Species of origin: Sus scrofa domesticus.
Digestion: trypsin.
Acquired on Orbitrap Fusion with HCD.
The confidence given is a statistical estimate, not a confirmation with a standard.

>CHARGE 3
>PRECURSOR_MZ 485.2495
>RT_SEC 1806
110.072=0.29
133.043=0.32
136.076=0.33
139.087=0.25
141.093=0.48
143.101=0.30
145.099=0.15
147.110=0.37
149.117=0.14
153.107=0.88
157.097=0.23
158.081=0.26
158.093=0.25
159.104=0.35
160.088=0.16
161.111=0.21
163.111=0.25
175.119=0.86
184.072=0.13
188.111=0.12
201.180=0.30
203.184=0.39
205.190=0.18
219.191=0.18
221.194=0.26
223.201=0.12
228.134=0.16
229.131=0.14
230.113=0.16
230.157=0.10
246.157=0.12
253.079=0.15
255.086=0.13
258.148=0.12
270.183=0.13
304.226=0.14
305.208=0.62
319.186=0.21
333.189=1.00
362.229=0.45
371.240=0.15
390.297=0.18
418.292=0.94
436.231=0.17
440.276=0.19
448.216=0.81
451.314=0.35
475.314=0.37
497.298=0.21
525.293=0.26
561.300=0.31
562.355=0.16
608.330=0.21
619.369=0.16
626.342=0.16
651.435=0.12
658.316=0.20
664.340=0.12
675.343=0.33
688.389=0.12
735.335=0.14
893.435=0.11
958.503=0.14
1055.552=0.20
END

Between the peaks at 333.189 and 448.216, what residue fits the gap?
Gap of 115.027 observed, consistent with residue mass 115.027 for aspartate (D).

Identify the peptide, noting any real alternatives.
[+304.2054]-IGSGC[+57.0215]NLDSAR
Confidence: very high

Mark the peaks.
{"y(1)": 175.119, "y(2)": 246.157, "y(3)": 333.189, "y(4)": 448.216, "y(5)": 561.300, "y(6)": 675.343, "b(1)": 418.292, "b(2)": 475.314, "b(3)": 562.355, "b(4)": 619.369, "y(1)-NH3": 158.093, "y(2)-NH3": 229.131, "y(6)-NH3": 658.316, "imm(C(cam))": 133.043}